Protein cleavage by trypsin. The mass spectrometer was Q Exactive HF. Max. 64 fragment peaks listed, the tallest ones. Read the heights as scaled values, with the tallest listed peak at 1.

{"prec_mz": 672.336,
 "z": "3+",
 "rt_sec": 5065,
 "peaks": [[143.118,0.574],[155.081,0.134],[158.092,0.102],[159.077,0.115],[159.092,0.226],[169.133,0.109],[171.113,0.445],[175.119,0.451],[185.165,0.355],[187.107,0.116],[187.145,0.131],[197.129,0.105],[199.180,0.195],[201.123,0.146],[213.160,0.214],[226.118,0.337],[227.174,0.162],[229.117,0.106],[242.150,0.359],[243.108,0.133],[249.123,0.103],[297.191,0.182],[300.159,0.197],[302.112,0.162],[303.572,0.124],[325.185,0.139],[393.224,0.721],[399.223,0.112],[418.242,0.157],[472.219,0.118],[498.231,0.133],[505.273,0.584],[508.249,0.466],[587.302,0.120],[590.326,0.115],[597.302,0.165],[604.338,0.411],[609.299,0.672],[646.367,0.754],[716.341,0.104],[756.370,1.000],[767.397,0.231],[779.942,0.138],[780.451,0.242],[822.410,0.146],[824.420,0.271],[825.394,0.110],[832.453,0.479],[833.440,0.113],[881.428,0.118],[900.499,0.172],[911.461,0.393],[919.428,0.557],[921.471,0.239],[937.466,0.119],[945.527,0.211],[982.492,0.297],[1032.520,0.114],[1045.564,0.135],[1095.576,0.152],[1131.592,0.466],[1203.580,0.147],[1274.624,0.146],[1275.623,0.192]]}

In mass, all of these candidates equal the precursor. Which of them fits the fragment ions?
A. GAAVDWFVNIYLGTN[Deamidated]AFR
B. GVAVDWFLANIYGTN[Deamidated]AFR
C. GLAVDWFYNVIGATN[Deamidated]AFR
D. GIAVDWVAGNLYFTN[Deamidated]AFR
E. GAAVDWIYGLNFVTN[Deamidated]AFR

(D)

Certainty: confident
Assignments: {"756.370": "y6", "393.224": "y3", "609.299": "y5", "143.118": "a2", "919.428": "y7", "508.249": "y4", "175.119": "y1", "171.113": "b2", "242.150": "b3", "159.092": "imm. W", "1275.623": "y11 13C", "1203.580": "y10", "1274.624": "y11", "243.108": "int. AGN", "472.219": "int. AVDW", "1032.520": "y8", "399.223": "int. IAVD", "158.092": "y1-NH3"}